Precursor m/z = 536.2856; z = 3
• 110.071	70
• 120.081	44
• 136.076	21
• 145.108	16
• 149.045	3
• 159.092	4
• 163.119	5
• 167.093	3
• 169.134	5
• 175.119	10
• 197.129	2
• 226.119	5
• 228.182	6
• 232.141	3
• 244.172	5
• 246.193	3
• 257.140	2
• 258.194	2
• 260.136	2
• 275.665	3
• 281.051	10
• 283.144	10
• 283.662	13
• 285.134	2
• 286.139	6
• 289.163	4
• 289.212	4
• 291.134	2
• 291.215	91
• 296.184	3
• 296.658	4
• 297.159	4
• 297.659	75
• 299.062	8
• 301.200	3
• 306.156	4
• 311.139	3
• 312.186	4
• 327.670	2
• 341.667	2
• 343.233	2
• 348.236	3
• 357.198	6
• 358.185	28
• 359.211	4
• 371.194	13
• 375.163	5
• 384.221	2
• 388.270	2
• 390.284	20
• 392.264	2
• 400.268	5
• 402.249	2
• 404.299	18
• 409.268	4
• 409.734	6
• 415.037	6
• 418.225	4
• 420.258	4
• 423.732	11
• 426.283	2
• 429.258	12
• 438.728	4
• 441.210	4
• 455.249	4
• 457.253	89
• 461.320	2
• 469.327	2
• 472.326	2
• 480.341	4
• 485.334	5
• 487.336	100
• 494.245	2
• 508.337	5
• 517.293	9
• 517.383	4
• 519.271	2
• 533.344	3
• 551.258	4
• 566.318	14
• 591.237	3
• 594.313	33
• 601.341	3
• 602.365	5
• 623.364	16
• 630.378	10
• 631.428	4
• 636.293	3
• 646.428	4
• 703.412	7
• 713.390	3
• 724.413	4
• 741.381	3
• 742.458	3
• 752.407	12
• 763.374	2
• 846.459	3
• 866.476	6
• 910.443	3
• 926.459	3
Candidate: (+144.10)-SGS(-18.01)VHFYTDPVK(+144.10) (fairly high)
Modifications: an iTRAQ 4-plex tag on the N-terminus, dehydration on S3 and an iTRAQ 4-plex tag on K12 | Precursor mass error: -2.8 ppm | Explained intensity: 69% | Cleavages seen: 11 of 11 | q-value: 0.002 | Order taken from the database: none
Assigned peaks: 110.071: imm H | 120.081: imm F | 136.076: imm Y | 145.108: tag ion | 169.134: int PV-28 | 197.129: int PV | 226.119: int GS(-18.01)V | 232.141: b1 | 244.172: y3^2 | 257.140: int HF-28 | 283.144: int FY-28 | 285.134: int HF | 289.163: b2 | 291.215: y1 | 297.659: b5^2 | 306.156: int S(-18.01)VH | 311.139: int FY | 358.185: b3 | 371.194: b6^2 | 390.284: y2 | 429.258: a4 | 457.253: b4 | 469.327: y3-18 | 487.336: y3 | 494.245: b8-18^2 | 566.318: a5 | 594.313: b5 | 602.365: y4 | 703.412: y5 | 713.390: a6 | 741.381: b6 | 866.476: y6

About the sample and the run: Source species: Mus musculus. Sample details: material: sperm; itraq mix: Cmtm4 knockout and wild type. For digestion, trypsin was used. Instrument for these spectra: Q Exactive.